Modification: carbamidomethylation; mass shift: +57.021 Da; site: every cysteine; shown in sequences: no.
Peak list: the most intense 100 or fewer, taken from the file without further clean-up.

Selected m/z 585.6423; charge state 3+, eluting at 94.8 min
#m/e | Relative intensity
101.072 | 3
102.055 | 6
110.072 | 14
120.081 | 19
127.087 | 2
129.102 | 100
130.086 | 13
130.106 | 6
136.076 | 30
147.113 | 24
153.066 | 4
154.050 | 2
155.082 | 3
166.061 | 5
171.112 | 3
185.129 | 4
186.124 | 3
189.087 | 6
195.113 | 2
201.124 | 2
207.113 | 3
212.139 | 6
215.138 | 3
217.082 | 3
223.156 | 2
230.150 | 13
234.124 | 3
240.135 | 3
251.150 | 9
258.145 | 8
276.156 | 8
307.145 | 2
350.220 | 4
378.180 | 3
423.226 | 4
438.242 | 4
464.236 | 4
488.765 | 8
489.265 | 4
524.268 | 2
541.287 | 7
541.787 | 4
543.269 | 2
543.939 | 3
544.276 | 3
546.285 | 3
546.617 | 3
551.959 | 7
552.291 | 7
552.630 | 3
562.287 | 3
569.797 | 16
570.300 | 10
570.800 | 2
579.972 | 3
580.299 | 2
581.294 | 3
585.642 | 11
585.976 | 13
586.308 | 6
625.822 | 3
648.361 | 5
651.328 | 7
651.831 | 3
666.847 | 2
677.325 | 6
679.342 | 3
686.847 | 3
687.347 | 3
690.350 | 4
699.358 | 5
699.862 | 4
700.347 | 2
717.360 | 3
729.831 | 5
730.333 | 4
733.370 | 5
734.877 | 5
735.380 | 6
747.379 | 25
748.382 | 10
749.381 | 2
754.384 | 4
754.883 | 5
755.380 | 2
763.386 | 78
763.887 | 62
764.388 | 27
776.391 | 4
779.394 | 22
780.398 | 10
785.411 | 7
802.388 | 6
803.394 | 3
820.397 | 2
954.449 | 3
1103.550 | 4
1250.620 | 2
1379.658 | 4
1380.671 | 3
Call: TKGAFSRLDPTGTFEK
Assignment confidence: almost certain
Other contenders: nothing close
Mods: none; Share of listed intensity explained: 62%; Cleavages seen: 11 of 15; Protein: 2,4-dienoyl-CoA reductase [(3E)-enoyl-CoA-producing], mitochondrial (DECR1, Q16698); Location: 245-260; Protein's organism: Homo sapiens; Observed mass: 1753.905 Da
Peak identities: 102.055 = imm E, 120.081 = imm F, 129.102 = y1-H2O+, 130.086 = y1-NH3+, 130.106 = y1-H2O+ iso1, 147.113 = y1+, 212.139 = b2-H2O+, 230.150 = b2+, 258.145 = y2-H2O+, 276.156 = y2+, 423.226 = y3+, 488.765 = b9++, 489.265 = b9++ iso1, 524.268 = y4+, 551.959 = y15+++, 552.291 = y15+++ iso1, 552.630 = y15+++ iso2, 581.294 = y5+, 585.642 = prec+++, 585.976 = prec+++ iso1, 586.308 = prec+++ iso2, 625.822 = y11++, 666.847 = b13++, 690.350 = y12-H2O++, 699.358 = y12++, 699.862 = y12++ iso1, 734.877 = y13++, 735.380 = y13++ iso1, 754.384 = y14-H2O++, 754.883 = y14-H2O++ iso1, 755.380 = y14-H2O++ iso2, 763.386 = y14++, 763.887 = y14++ iso1, 764.388 = y14++ iso2, 779.394 = y7+, 780.398 = y7+ iso1

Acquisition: This sample is of Homo sapiens origin. Recorded for this sample: method: Q Exactive, LC-MS/MS. The digesting enzyme was trypsin. Fragmentation was carried out by HCD.